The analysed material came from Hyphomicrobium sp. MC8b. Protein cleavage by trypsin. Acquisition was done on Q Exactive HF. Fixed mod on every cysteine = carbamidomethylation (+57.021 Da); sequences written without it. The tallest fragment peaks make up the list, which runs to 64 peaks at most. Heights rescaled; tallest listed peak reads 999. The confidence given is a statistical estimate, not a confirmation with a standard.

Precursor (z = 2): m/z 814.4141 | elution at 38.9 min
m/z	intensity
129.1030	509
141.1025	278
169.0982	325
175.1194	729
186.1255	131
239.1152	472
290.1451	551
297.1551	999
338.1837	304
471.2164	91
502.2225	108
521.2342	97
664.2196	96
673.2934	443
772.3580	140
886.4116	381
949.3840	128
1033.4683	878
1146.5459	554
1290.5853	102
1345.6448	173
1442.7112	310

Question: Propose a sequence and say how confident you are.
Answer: GKPAQIFNVGNPDDR
Confidence: near certain, 99%

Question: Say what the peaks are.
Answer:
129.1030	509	none
141.1025	278	none
169.0982	325	b2-NH3
175.1194	729	y1
186.1255	131	b2
239.1152	472	none
290.1451	551	y2
297.1551	999	int(PAQ)
338.1837	304	none
471.2164	91	none
502.2225	108	y4
521.2342	97	none
664.2196	96	none
673.2934	443	y6
772.3580	140	y7
886.4116	381	y8
949.3840	128	none
1033.4683	878	y9
1146.5459	554	y10
1290.5853	102	none
1345.6448	173	y12
1442.7112	310	y13

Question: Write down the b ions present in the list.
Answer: b2.

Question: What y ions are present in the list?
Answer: y1, y2, y4, y6, y7, y8, y9, y10, y12 and y13.

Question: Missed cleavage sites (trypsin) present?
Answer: There are none.

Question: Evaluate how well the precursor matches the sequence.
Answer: The expected m/z is 814.4130, making the error +1.4 ppm.